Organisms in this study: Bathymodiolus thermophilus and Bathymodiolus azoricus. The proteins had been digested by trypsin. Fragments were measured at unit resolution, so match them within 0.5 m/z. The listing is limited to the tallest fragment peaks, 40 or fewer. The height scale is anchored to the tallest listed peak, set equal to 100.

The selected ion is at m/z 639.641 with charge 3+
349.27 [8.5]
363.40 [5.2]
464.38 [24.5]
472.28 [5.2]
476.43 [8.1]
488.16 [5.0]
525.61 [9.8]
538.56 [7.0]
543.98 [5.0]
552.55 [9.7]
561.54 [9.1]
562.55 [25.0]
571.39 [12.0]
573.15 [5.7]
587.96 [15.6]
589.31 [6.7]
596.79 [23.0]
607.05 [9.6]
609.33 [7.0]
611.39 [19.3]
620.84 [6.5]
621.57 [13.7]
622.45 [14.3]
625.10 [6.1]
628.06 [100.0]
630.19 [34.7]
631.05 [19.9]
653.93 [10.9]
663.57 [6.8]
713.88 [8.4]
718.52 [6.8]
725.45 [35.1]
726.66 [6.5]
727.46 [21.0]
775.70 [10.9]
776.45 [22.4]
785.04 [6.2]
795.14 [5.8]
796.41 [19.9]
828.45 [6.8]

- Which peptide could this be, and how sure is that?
  1) KVTFDNAPTFANFDSSR [0.99]

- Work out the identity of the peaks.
  349.27 [y3 +SSR], 464.38 [y4 +D], 611.39 [y5 +F], 725.45 [y6 +N], 363.40 [y6^2+], 796.41 [y7 +A], 472.28 [y8^2+ +F], 571.39 [y10^2+ +PT], 607.05 [y11^2+ +A], 795.14 [y14^2+ +FDN], 476.43 [b4], 776.45 [b7 +DNA], 561.54 [b10^2+ +PTF], 596.79 [b11^2+ +A], 653.93 [b12^2+ +N], 727.46 [b13^2+ +F], 785.04 [b14^2+ +D], 828.45 [b15^2+ +S], 562.55 [y10-H2O^2+], 552.55 [b10-H2O^2+], 587.96 [b11-H2O^2+], 718.52 [b13-H2O^2+]

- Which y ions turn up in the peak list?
  y3, y4, y5, y6, y7, y8, y10, y11 and y14.

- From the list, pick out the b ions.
  b4, b7, b10, b11, b12, b13, b14 and b15.

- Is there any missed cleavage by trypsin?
  No cut occurred after K1, so the count is 1.

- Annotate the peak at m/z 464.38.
  m/z 464.38 = y4; the last 4 residues (DSSR), charge 1+.